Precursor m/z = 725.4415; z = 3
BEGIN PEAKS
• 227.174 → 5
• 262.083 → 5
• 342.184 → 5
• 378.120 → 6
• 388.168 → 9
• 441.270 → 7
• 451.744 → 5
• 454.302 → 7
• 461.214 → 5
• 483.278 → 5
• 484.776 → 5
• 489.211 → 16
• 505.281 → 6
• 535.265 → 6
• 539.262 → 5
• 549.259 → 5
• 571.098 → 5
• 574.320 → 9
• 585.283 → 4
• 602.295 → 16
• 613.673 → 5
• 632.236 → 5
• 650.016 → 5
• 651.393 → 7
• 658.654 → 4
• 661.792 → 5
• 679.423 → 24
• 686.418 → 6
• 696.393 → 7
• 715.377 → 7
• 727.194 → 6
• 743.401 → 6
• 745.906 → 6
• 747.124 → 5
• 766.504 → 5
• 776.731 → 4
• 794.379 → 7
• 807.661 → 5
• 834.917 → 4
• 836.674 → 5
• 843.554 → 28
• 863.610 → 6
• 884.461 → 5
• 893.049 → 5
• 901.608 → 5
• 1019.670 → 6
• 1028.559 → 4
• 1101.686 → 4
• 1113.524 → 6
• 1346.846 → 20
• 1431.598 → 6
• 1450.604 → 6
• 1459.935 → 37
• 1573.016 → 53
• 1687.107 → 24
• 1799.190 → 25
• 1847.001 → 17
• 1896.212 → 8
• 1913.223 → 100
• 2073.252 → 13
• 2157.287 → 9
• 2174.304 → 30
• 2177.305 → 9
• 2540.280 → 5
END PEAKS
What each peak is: 679.423 [y6]; 1019.670 [y9]; 1346.846 [y12]; 1459.935 [y13]; 1573.016 [y14]; 843.554 [y15^2]; 1799.190 [y16]; 1913.223 [y17]; 2073.252 [y18]; 262.083 [b2]; 489.211 [b4]; 602.295 [b5]; 715.377 [b6]; 1896.212 [y17-NH3]; 461.214 [a4]; 2174.304 [precursor]; 227.174 [internal-LI]; 441.270 [internal-IVLD]; 454.302 [internal-NLIL]
Proposed sequence: TC[+57.0215]NLILIVLDVLKPLGHKK [99%]
Elemental formula: C100H176N26O25S
Error: +0.3 ppm
Matched intensity: 59%
Protein: Developmentally-regulated GTP-binding protein 1 (Drg1, P32233)
Location: 141-159
Taxon: Mus musculus
Neutral mass: 2173.303 Da

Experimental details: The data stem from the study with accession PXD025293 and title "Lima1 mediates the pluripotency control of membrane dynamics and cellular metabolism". Biological source: Mus musculus. Conditions of this sample: treatment: proximity-dependent biotinylation of Lima1 interactors; extract: anti-biotin antibody enrichment of biotinylated peptides. The peptides result from digestion with trypsin. Spectrometer: timsTOF Pro. Multiply charged fragments may be listed at their singly charged m/z, since the data were charge-deconvoluted.